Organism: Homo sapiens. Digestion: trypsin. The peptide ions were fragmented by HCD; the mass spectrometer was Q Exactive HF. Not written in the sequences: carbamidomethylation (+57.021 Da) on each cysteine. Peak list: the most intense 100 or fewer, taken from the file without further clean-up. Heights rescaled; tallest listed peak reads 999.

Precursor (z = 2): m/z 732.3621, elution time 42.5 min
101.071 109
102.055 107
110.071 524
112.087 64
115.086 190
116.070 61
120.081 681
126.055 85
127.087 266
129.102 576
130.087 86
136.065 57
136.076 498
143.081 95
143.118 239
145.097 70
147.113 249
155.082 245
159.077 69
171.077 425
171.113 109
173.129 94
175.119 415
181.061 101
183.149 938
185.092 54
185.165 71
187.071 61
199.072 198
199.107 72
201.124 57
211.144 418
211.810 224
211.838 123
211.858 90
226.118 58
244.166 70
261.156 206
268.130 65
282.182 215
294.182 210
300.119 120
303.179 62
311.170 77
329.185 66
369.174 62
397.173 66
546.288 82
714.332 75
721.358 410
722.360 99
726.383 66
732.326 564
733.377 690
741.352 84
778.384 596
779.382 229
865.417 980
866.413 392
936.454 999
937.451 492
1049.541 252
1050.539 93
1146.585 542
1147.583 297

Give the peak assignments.
101.071 → imm. Q
102.055 → a1
112.087 → imm. R-NH3
120.081 → imm. F
127.087 → int GP-CO
155.082 → int GP
159.077 → int AS
171.113 → int TP-CO
175.119 → y1
183.149 → int PL-CO
185.092 → int PS
199.072 → b2-H2O
199.107 → int TP
211.144 → int PL
282.182 → int PLA
300.119 → b3-H2O
303.179 → y2
397.173 → b4-H2O
721.358 → y6
722.360 → y6 iso1
778.384 → y7
779.382 → y7 iso1
865.417 → y8
866.413 → y8 iso1
936.454 → y9
937.451 → y9 iso1
1049.541 → y10
1050.539 → y10 iso1
1146.585 → y11
1147.583 → y11 iso1

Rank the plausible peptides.
- ESTPLASGPSSFQR: near certain, 99%

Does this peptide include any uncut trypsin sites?
Missed sites: 0.

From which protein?
Smoothelin (SMTN, P53814), residues 313 to 326.

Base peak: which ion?
m/z 936.454, ion y9, the last 9 residues (ASGPSSFQR), charge 1+.